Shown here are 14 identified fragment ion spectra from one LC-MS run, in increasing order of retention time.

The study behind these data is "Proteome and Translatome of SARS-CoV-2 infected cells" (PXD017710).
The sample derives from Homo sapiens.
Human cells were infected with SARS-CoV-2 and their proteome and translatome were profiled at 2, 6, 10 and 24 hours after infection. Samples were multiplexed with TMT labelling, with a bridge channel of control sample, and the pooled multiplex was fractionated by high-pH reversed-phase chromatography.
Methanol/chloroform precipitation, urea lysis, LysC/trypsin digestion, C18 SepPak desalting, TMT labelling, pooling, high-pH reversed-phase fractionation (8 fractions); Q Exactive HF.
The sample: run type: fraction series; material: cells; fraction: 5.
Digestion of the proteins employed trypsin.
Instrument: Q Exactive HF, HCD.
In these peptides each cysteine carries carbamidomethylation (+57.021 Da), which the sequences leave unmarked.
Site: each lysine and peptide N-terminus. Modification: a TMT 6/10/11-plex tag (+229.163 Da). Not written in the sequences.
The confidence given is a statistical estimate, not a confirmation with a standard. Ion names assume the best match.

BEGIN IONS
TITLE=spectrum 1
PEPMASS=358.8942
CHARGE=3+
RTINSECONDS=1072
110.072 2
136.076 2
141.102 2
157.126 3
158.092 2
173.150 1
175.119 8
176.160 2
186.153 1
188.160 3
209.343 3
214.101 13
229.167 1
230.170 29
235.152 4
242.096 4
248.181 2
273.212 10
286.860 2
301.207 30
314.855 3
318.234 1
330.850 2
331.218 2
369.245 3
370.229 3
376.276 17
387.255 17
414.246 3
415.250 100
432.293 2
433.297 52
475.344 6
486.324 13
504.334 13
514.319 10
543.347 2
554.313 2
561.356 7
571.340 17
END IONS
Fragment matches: y1 376.276, y2 433.297, y3 504.334, y4 561.356, b1 301.207, b2 415.250, b3 514.319, b4 571.340, y4-H2O 543.347, b4-NH3 554.313, a1 273.212, a2 387.255, a3 486.324, tag ion 230.170
Possible identities:
#1 ANVGAGK | very high, 99%
Modified residues: only the fixed ones | Explained intensity: 80% | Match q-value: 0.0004

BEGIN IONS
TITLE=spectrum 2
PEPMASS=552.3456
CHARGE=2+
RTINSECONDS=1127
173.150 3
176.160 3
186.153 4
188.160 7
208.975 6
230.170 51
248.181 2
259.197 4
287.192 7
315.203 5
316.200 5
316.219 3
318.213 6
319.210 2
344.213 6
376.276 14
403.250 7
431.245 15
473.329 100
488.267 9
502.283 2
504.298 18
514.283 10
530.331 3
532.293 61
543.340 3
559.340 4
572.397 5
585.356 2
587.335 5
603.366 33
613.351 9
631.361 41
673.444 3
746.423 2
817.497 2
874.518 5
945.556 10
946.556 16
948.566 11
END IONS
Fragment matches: y1 376.276, y2 473.329, y3 572.397, y4 673.444, y6 817.497, b1 287.192, b2 344.213, b3 431.245, b4 532.293, b5 631.361, b4-H2O 514.283, b5-H2O 613.351, a1 259.197, a2 316.219, a3 403.250, a4 504.298, a5 603.366, precursor-H2O^2+ 543.340, tag ion 230.170
Possible identities:
#1 GGSTVPK | very high, 99%
Modified residues: only the fixed ones | Explained intensity: 78% | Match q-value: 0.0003

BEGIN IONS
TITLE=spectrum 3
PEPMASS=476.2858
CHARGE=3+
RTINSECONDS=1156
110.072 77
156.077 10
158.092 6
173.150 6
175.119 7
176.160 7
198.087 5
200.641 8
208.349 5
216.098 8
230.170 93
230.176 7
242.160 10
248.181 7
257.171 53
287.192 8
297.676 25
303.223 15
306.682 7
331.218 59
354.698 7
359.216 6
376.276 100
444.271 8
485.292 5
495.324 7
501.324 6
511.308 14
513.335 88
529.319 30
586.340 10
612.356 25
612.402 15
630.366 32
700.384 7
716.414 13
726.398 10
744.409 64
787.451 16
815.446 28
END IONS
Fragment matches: y1 376.276, y2 513.335, y2^2+ 257.171, y3 612.402, b1 331.218, b3 529.319, b4 630.366, b5 744.409, b6 815.446, y2-H2O 495.324, b3-H2O 511.308, b4-H2O 612.356, b5-H2O 726.398, a1 303.223, a3 501.324, a5 716.414, a6 787.451, int. TN-H2O 198.087, int. TN 216.098, Imm-H 110.072, tag ion 230.170
Possible identities:
#1 TPTTNAVHK | very high, 99%
Modified residues: only the fixed ones | Explained intensity: 83% | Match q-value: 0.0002

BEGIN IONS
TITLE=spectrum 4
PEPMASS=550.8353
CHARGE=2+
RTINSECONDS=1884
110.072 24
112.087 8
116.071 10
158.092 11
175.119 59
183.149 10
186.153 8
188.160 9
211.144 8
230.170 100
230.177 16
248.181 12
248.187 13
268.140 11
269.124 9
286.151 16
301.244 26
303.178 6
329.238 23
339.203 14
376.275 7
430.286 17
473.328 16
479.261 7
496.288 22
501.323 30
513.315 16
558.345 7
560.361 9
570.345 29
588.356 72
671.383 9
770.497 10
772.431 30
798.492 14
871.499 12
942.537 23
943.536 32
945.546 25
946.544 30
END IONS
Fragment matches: y1 175.119, y2 303.178, y4 513.315, y6 671.383, y7 772.431, b1 329.238, b2 430.286, b3 501.323, b4 588.356, b6 798.492, y1-NH3 158.092, y2-NH3 286.151, y4-NH3 496.288, b4-H2O 570.345, a1 301.244, a3 473.328, a4 560.361, a6 770.497, int. PL-CO 183.149, int. PL 211.144, int. PLQ 339.203, Imm-R-NH3 112.087, tag ion 230.170
Possible identities:
#1 VTASPLQR | very high, 99%
Modified residues: only the fixed ones | Explained intensity: 68% | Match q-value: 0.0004

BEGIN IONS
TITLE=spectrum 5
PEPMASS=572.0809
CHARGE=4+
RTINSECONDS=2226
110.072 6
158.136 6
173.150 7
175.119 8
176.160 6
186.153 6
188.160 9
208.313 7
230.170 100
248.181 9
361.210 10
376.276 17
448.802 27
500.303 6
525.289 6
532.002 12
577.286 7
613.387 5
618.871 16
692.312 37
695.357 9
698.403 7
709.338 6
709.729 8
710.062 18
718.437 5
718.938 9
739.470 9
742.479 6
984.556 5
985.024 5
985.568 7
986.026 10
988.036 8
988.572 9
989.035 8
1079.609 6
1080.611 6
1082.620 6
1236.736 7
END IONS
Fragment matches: y1 376.276, y3^2+ 448.802, y6 1236.736, y6^2+ 618.871, y7^3+ 532.002, b1 361.210, b3 577.286, b4 692.312, b5^2+ 525.289, b8^2+ 695.357, int. DKPQ 698.403, tag ion 230.170
Possible identities:
#1 MSEDKPQDYKK | very high, 99%
Modified residues: only the fixed ones | Explained intensity: 55% | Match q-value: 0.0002

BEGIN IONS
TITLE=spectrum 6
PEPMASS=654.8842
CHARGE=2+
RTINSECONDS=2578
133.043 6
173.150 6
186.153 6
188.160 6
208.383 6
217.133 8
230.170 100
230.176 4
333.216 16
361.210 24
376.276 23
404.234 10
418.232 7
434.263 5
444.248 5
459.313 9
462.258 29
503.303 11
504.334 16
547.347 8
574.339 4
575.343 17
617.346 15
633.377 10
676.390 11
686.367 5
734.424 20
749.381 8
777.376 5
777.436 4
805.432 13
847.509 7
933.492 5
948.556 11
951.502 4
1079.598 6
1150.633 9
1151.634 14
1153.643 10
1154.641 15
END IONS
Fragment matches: y1 376.276, y2 504.334, y3 633.377, y4 734.424, y5 847.509, y6 948.556, b1 361.210, b2 462.258, b3 575.343, b4 676.390, b5 805.432, b6 933.492, b2-H2O 444.248, a1 333.216, a2 434.263, a3 547.347, a5 777.436, tag ion 230.170
Possible identities:
#1 MTITEQK | very high, 99%
Modified residues: only the fixed ones | Explained intensity: 65% | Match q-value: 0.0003

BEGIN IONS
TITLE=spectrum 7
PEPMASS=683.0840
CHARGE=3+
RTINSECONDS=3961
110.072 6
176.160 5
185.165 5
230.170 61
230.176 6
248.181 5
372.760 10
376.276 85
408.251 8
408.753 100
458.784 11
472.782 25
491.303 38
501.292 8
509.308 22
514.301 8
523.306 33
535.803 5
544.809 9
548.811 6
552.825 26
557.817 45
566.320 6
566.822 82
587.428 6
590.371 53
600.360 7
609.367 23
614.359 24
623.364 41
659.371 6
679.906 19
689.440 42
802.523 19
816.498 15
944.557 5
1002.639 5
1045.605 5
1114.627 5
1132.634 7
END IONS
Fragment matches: y1 376.276, y2 491.303, y3 590.371, y4 689.440, y5 802.523, y7 1002.639, b1 587.428, b4 816.498, b4^2+ 408.753, b5 944.557, b5^2+ 472.782, b6 1045.605, b6^2+ 523.306, b7 1132.634, b7^2+ 566.822, b8^2+ 623.364, b9^2+ 679.906, b6-H2O^2+ 514.301, b7-H2O 1114.627, b7-H2O^2+ 557.817, b8-H2O^2+ 614.359, tag ion 230.170
Possible identities:
#1 KGGDQTSLLVVDK | very high, 99%
Modified residues: only the fixed ones | Explained intensity: 81% | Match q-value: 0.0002

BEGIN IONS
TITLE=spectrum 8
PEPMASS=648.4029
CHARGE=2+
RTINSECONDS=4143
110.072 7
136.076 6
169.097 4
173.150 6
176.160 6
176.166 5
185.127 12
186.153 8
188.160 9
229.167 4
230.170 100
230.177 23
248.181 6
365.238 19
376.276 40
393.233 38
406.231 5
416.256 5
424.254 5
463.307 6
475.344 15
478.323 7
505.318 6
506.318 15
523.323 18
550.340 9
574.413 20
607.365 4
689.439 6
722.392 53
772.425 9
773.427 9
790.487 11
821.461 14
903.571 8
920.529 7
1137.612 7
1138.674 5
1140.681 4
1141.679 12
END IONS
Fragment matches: y1 376.276, y2 475.344, y3 574.413, y4 689.439, y5 790.487, y6 903.571, b1 393.233, b2 506.318, b3 607.365, b4 722.392, b5 821.461, b6 920.529, a1 365.238, a2 478.323, Imm-Y 136.076, tag ion 230.170
Possible identities:
#1 YITDVVK | very high, 99%
Modified residues: only the fixed ones | Explained intensity: 66% | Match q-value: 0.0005

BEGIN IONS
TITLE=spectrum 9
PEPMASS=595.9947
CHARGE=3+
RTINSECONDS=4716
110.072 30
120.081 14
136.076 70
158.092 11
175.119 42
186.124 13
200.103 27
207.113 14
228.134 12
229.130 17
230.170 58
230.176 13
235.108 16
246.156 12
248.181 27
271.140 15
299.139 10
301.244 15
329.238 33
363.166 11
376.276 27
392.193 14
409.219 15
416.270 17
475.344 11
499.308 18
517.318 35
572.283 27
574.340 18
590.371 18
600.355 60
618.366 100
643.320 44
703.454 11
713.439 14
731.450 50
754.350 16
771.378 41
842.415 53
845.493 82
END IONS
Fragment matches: y1 175.119, y2 246.156, y3 409.219, y4 572.283, y5 643.320, y6 771.378, y7 842.415, b1 329.238, b2 416.270, b3 517.318, b4 618.366, b5 731.450, b6 845.493, y1-NH3 158.092, y2-NH3 229.130, y3-NH3 392.193, y6-NH3 754.350, b3-H2O 499.308, b4-H2O 600.355, b5-H2O 713.439, a1 301.244, a4 590.371, a5 703.454, int. AQ 200.103, int. AY-CO 207.113, int. LN 228.134, int. AY 235.108, int. AQA 271.140, int. QAY 363.166, Imm-Y 136.076, tag ion 230.170
Possible identities:
#1 VSTTLNVAQAYYAR | very high, 99%
Modified residues: only the fixed ones | Explained intensity: 86% | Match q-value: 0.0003

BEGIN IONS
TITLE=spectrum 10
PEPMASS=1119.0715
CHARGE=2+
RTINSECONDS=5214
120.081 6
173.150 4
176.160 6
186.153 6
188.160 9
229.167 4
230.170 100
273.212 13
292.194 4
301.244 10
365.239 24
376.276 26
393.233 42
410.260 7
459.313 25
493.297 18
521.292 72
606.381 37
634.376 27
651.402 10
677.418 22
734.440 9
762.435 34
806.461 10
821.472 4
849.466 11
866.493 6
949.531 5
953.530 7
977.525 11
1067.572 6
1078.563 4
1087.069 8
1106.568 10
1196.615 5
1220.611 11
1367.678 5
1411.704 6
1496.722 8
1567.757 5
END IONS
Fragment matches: y1 376.276, b1 393.233, b2 521.292, b3 634.376, b4 762.435, b5 849.466, b6 977.525, b7 1106.568, b8 1220.611, b9 1367.678, b10 1496.722, b11 1567.757, y2-CH4SO 459.313, y4-CH4SO 677.418, y5-CH4SO 806.461, y6-CH4SO 953.530, y7-CH4SO 1067.572, y8-CH4SO 1196.615, y10-CH4SO 1411.704, a1 365.239, a2 493.297, a3 606.381, a4 734.440, a5 821.472, a6 949.531, precursor-CH4SO^2+ 1087.069, Imm-F 120.081, tag ion 230.170
Possible identities:
#1 YQLQSQENFEAFM[+15.9949]K | very high, 99%
Modified residues: oxidation on M13 | Explained intensity: 87% | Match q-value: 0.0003

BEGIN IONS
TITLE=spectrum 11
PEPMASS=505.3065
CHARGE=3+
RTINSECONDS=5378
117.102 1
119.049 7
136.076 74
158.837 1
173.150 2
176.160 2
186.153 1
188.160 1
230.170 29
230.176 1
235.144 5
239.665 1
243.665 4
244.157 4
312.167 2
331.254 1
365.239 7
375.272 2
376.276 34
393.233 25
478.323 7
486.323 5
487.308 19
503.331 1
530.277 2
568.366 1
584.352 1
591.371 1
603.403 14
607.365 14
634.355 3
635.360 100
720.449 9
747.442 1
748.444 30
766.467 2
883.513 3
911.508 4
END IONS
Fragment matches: y1 376.276, y3 603.403, y4 766.467, b1 393.233, b3 635.360, b4 748.444, b5 911.508, y2-H2O 486.323, y2-NH3 487.308, y2-NH3^2+ 244.157, a1 365.239, a2 478.323, a3 607.365, a4 720.449, a5 883.513, Imm-Y 136.076, tag ion 230.170
Possible identities:
#1 YIEIYVQK | very high, 99%
Modified residues: only the fixed ones | Explained intensity: 90% | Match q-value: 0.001

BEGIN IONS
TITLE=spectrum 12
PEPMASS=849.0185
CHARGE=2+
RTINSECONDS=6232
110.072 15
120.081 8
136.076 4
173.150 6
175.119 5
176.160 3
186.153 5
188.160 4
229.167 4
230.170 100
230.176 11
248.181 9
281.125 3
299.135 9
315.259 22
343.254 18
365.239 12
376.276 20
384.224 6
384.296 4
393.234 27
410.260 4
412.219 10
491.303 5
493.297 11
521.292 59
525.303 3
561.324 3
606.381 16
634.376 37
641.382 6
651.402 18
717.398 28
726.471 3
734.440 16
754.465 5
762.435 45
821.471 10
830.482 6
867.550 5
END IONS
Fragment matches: y1 376.276, y2 491.303, y4 717.398, y5 830.482, b1 343.254, b4 641.382, b5 754.465, b6 867.550, a1 315.259, a5 726.471, tag ion 230.170
Possible identities:
#1 IPSNILLPEDK | very high, 99%
Modified residues: only the fixed ones | Explained intensity: 37% | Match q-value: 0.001

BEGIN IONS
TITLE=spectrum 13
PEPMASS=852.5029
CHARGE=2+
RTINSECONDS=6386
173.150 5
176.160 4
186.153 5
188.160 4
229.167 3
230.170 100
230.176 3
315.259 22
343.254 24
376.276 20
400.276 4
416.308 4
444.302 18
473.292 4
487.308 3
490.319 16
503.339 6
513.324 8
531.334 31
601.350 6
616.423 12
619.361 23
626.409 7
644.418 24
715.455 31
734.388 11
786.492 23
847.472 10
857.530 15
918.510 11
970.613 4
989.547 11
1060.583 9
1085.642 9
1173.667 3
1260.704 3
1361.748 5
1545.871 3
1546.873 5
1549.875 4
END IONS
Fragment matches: y1 376.276, y2 490.319, y3 619.361, y4 734.388, y5 847.472, y6 918.510, y7 989.547, y8 1060.583, y9 1173.667, y10 1260.704, y11 1361.748, b1 343.254, b2 444.302, b3 531.334, b4 644.418, b5 715.455, b6 786.492, b7 857.530, b8 970.613, b9 1085.642, y2-NH3 473.292, y3-H2O 601.350, b3-H2O 513.324, b4-H2O 626.409, a1 315.259, a2 416.308, a3 503.339, a4 616.423, tag ion 230.170
Possible identities:
#1 LTSLAAALDENK | very high, 99%
Modified residues: only the fixed ones | Explained intensity: 92% | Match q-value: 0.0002

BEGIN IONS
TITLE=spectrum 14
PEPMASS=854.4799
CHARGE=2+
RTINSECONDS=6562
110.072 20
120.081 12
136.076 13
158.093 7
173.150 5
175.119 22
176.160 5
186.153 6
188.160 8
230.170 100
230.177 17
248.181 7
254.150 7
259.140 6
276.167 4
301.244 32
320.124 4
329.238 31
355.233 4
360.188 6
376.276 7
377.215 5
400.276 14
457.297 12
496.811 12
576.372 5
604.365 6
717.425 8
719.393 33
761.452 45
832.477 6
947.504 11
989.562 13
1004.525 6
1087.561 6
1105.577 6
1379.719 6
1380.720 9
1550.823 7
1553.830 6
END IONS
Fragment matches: y1 175.119, y2 276.167, y3 377.215, y7 761.452, y9 989.562, y13 1379.719, b1 329.238, b2 400.276, b3 457.297, b4 604.365, b5 719.393, b6 832.477, b7 947.504, b8 1004.525, b9 1105.577, y1-NH3 158.093, y2-NH3 259.140, y3-NH3 360.188, b9-H2O 1087.561, a1 301.244, a4 576.372, int. GFD 320.124, Imm-F 120.081, tag ion 230.170, y13 isotope 1380.720
Possible identities:
#1 VAGFDLDGTLITTR | very high, 99%
Modified residues: only the fixed ones | Explained intensity: 76% | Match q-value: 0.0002